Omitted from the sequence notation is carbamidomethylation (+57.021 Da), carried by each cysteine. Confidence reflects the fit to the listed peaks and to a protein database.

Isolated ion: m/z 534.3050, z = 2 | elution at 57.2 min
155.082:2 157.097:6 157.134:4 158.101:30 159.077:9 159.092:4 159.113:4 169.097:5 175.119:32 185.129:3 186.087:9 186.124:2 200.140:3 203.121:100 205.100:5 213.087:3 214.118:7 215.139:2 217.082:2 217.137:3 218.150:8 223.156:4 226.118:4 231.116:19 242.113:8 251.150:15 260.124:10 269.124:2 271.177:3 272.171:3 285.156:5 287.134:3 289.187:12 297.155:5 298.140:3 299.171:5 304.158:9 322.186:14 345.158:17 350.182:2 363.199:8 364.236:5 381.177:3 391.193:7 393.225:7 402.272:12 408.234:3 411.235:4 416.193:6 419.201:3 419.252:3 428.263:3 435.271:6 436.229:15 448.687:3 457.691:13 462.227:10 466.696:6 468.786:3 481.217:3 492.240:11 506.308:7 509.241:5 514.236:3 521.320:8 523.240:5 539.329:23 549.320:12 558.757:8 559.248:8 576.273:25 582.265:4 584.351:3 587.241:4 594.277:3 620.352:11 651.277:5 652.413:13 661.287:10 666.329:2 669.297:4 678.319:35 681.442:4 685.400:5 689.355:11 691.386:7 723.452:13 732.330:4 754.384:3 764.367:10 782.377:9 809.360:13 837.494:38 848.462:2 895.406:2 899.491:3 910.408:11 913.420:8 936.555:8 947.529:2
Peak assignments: 200.140 y2-H2O, 203.121 a2, 218.150 y2, 231.116 b2, 271.177 y3-H2O, 285.156 internal-VNA, 289.187 y3, 299.171 internal-NAI, 322.186 internal-AIH, 345.158 b3, 364.236 internal-IHL, 393.225 internal-HLAA, 402.272 y4, 416.193 b4, 419.252 y8^2, 435.271 internal-AIHL, 436.229 internal-NAIH, 468.786 y9^2, 539.329 y5, 652.413 y6, 723.452 y7, 837.494 y8, 936.555 y9
Likeliest peptide: MVNAIHLAAK (confident)
PTMs: none
Theoretical neutral mass: 1066.5957 Da

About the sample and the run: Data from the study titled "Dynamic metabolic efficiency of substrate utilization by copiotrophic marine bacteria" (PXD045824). Species listed for the study: Alteromonas macleodii and Ruegeria pomeroyi DSS-3. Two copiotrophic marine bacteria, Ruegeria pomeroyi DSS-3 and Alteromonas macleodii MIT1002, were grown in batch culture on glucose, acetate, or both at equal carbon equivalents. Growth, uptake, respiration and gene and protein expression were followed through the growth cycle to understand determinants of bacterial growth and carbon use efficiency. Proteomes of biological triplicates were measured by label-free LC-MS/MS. Recorded for this sample: strain: DSS-3; material: cells; medium: acetate. Proteolytic enzyme: trypsin. Acquisition was done on Orbitrap Fusion.